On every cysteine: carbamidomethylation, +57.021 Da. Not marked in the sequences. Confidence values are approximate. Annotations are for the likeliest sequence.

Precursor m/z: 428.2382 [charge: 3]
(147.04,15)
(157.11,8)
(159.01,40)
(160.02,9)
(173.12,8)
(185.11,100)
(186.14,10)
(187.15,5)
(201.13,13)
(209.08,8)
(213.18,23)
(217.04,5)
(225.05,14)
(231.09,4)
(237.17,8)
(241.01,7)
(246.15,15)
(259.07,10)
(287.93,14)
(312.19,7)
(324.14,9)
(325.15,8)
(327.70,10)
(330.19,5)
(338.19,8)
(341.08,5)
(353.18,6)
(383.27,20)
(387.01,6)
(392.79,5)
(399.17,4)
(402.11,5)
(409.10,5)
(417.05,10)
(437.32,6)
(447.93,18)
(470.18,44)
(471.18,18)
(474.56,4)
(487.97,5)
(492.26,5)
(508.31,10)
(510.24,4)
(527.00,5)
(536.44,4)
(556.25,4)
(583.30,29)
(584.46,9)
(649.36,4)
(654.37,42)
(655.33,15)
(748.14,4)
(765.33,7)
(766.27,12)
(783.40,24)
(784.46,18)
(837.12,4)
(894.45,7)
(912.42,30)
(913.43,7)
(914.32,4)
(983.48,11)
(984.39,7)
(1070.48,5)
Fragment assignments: y1 = 147.04; a2 = 185.11; b2 = 213.18; y2 = 246.15; y6++ = 327.70; b4-H2O = 353.18; y3 = 383.27; y8-H2O++ = 447.93; y4 = 470.18; y4 isotope = 471.18; y9++ = 492.26; b10-H2O++ = 510.24; y5 = 583.30; y5 isotope = 584.46; y6 = 654.37; y6 isotope = 655.33; y7 = 783.40; y8-H2O = 894.45; y8 = 912.42; y8 isotope = 913.43; y9 = 983.48; y9 isotope = 984.39; y10 = 1070.48
Sequence: LVSAEEALSHVK - very high
Formula: C56H95N15O19
Matched intensity: 59%
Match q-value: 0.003
Source protein: 4-hydroxybutyrate coenzyme A transferase (cat, D6GQD7)
Species: Filifactor alocis
Order not shown by the fragments: L1-V2

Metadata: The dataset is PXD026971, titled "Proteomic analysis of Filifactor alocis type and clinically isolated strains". Sample organism: Filifactor alocis. The digesting enzyme was trypsin. Acquisition details: instrument Orbitrap Fusion, fragmentation HCD. MS2 resolution: low (0.5 m/z tolerance).